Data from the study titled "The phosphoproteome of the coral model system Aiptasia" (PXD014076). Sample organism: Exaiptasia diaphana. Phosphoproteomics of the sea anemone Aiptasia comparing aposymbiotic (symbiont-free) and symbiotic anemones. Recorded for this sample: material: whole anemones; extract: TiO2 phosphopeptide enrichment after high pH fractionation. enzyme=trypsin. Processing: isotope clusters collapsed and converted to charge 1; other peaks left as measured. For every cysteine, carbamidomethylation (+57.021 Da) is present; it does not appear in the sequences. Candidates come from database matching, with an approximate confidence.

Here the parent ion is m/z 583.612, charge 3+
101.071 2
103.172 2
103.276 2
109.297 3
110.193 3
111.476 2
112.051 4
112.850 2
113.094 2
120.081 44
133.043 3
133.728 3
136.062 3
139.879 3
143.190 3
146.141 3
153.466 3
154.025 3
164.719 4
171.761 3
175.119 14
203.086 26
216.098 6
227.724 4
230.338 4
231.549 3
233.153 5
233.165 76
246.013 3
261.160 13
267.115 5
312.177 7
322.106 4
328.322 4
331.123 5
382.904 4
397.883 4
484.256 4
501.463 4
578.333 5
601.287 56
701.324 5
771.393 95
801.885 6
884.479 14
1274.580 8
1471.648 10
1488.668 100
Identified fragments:
  1488.67 y13
  771.39 y7
  233.17 a2
  601.29 y5
  120.08 immonium F
  203.09 internal MA
  175.12 y1
  884.48 y8
  261.16 b2
  1471.65 y13-NH3
  312.18 y2
  216.10 internal SQ
  701.32 y12++
  331.12 internal SQD
  133.04 immonium C(cam)
  101.07 immonium Q
Peptide: FISQDNCIGISMAHR
Confidence: confident, 99%
Mods: only the fixed ones
Molecular formula: C73H117N23O23S2
Calculated monoisotopic mass: 1747.8134 Da
Matched intensity: 81%
Backbone bonds with an ion: 7 of 14
Organism: Exaiptasia diaphana
Neutral mass: 1747.814 Da
Stretches of unproven order: F1-I2, Q4-C7, G9-I10, S11-A13